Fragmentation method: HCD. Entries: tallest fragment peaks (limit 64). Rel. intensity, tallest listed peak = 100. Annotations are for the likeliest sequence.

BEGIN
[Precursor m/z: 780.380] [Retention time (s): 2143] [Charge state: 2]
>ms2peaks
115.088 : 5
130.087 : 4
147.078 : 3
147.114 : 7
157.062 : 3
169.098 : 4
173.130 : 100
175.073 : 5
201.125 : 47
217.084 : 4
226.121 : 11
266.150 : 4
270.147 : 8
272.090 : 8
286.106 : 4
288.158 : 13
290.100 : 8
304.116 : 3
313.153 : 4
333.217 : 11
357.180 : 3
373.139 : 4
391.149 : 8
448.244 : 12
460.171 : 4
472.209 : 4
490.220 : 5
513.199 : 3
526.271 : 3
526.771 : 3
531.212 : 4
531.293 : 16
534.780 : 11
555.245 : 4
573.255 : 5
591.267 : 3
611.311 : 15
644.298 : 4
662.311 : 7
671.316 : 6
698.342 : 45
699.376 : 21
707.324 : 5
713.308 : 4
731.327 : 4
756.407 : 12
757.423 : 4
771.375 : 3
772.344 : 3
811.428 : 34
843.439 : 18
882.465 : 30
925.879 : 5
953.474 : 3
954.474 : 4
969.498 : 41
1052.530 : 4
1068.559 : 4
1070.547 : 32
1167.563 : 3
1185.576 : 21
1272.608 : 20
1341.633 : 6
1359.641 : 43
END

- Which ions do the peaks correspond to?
  147.11	y1
333.22	y3
448.24	y4
611.31	y5
698.34	y6
811.43	y7
882.47	y8
969.50	y9
1070.55	y10
1185.58	y11
1272.61	y12
1359.64	y13
201.13	b2
288.16	b3
490.22	b5
591.27	b6
130.09	y1-NH3
1052.53	y10-H2O
526.77	y10-H2O^2+
1167.56	y11-H2O
1341.63	y13-H2O
671.32	y13-H2O^2+
270.15	b3-H2O
357.18	b4-H2O
472.21	b5-H2O
573.26	b6-H2O
731.33	b8-H2O
173.13	a2
771.38	p-H2O^2+
147.08	internal SS-CO
157.06	internal SS-H2O
175.07	internal SS
217.08	internal DT
272.09	internal SSD-H2O
286.11	internal SDT-H2O
290.10	internal SSD
304.12	internal SDT
391.15	internal SSDT

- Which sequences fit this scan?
  * SLSSDTSALSYDSVK: almost certain, 99%

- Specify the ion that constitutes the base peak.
  Peak at m/z 173.130, assigned a2: the first 2 residues (SL), charge 1+, minus CO.

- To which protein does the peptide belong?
  C-Jun-amino-terminal kinase-interacting protein 1 (MAPK8IP1, Q9UQF2), residues 366 to 380.